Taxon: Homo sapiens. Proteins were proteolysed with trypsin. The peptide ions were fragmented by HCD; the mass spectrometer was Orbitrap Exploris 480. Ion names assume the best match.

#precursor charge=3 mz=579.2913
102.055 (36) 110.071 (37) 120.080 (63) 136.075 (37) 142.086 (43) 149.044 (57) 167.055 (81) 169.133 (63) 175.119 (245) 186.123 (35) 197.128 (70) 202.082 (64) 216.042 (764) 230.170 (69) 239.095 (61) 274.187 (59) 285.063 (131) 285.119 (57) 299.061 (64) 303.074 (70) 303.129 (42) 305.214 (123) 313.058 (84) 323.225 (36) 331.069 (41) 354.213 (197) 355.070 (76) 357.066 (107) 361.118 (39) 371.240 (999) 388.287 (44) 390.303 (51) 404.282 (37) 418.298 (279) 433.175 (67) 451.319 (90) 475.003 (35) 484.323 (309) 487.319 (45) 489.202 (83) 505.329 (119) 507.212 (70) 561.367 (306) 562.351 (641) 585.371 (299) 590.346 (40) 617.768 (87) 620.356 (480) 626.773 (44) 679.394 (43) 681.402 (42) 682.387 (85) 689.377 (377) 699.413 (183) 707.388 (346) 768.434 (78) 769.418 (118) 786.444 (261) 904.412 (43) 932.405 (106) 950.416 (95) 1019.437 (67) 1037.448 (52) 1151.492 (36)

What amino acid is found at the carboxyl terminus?
Arginine, written R.

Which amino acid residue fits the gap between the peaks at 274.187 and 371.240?
Delta = 97.053; match: proline (P) (residue mass 97.053).

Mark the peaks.
- 175.119: y1 +R
- 274.187: y2 +V
- 371.240: y3 +P
- 186.123: y3^2
- 484.323: y4 +L
- 585.371: y5 +T
- 699.413: y6 +N
- 786.444: y7 +S
- 418.298: b1 +[TMTpro]-L
- 505.329: b2 +S
- 620.356: b3 +D
- 707.388: b4 +S
- 950.416: b5 +Y[Phospho]
- 1037.448: b6 +S
- 1151.492: b7 +N
- 354.213: y3-NH3
- 681.402: y6-H2O
- 682.387: y6-NH3
- 768.434: y7-H2O
- 769.418: y7-NH3
- 487.319: b2-H2O
- 689.377: b4-H2O
- 932.405: b5-H2O
- 1019.437: b6-H2O
- 390.303: a1
- 679.394: a4
- 169.133: int PV-CO
- 197.128: int PV
- 202.082: int SN
- 285.119: int SNT-H2O
- 303.074: int SY[Phospho]-CO
- 303.129: int SNT
- 313.058: int SY[Phospho]-H2O
- 331.069: int SY[Phospho]
- 136.075: Y immonium
- 216.042: Y(ph) immonium
- 305.214: whole tag

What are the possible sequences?
[TMTpro]-LSDSY[Phospho]SNTLPVR (secure, 99%)

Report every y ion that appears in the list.
y1, y2, y3, y4, y5, y6 and y7.

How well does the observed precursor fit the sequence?
Against the calculated m/z of 579.2911, the error is +0.4 ppm.

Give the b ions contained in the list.
b1, b2, b3, b4, b5, b6 and b7.

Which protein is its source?
BAR/IMD domain-containing adapter protein 2 (BAIAP2, Q9UQB8), residues 333 to 344.